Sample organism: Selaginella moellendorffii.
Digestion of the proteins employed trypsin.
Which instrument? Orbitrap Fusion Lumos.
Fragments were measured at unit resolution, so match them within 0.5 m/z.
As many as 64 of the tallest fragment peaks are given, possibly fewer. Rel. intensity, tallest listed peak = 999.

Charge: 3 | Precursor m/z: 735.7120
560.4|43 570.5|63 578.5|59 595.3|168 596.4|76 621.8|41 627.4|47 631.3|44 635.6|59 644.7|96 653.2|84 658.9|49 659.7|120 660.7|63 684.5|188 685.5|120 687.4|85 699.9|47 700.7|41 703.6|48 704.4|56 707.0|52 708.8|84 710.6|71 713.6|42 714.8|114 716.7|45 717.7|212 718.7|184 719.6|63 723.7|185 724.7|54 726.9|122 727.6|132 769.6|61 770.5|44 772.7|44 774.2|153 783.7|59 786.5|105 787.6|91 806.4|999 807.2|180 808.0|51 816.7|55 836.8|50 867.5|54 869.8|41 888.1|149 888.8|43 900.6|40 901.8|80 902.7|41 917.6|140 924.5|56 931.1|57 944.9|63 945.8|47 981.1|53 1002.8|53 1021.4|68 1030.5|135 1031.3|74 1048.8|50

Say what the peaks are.
m/z 560.4: y5
m/z 659.7: y6 +V
m/z 772.7: y7 +I
m/z 901.8: y8 +E
m/z 1048.8: y9 +M[Oxidation]
m/z 806.4: y14^2
m/z 595.3: b5
m/z 653.2: b11^2
m/z 717.7: b12^2 +E
m/z 774.2: b13^2 +I
m/z 1030.5: b18^2
m/z 917.6: a8
m/z 596.4: b5 13C
m/z 660.7: y6 13C
m/z 902.7: y8 13C

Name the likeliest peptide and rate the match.
DSDNYPRPLVM[Oxidation]EIVSNLVK - high

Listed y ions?
y5, y6, y7, y8, y9 and y14.

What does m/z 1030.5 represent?
The m/z 1030.5 peak is b18^2, meaning the first 18 residues (DSDNYPRPLVMEIVSNLV), charge 2+.

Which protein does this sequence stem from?
Uncharacterized protein (SELMODRAFT_131885, D8T4L2), residues 152 to 170 (shared; other genes: 1).